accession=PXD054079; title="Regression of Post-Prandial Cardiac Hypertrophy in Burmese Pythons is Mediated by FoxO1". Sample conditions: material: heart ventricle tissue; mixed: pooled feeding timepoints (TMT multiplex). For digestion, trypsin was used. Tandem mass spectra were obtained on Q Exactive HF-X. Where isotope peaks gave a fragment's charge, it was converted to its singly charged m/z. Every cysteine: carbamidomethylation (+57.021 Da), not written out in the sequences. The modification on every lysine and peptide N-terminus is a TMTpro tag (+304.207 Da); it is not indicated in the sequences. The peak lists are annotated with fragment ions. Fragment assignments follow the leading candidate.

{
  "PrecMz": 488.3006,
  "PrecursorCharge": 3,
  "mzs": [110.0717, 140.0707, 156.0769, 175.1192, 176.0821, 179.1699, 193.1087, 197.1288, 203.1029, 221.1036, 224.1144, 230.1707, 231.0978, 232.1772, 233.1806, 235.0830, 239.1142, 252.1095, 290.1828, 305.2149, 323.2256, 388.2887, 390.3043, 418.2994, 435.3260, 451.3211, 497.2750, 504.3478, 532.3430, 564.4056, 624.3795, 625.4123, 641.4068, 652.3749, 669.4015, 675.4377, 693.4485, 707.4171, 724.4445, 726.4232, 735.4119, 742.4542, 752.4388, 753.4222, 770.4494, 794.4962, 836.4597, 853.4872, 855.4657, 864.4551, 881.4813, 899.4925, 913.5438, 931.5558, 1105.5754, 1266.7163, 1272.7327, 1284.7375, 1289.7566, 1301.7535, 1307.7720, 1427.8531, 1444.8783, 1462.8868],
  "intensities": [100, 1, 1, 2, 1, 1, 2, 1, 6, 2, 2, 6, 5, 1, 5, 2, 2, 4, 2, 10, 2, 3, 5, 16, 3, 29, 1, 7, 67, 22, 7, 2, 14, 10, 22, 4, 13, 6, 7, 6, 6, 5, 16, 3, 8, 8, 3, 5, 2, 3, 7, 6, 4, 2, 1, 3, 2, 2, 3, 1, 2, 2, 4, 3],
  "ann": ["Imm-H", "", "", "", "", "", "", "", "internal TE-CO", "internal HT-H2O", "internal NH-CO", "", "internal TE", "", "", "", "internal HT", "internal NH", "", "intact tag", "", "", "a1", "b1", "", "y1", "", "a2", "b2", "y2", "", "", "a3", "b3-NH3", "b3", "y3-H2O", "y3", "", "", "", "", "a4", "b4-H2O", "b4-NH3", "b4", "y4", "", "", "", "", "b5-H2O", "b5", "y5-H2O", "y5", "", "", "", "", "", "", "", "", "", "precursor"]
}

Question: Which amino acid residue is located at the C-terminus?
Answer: It is lysine (K).

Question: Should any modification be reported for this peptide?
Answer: None.

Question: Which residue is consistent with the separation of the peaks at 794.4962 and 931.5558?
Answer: Here the gap is 137.0596, a match for histidine (H) with its residue mass of 137.0589.

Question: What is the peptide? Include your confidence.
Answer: LNHTELK
P(correct): 0.99

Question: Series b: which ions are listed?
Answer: b1, b2, b3, b4 and b5.

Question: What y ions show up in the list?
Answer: y1, y2, y3, y4 and y5.

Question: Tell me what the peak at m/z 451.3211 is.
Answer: What appears at m/z 451.3211 is y1, namely the last residue (K), charge 1+.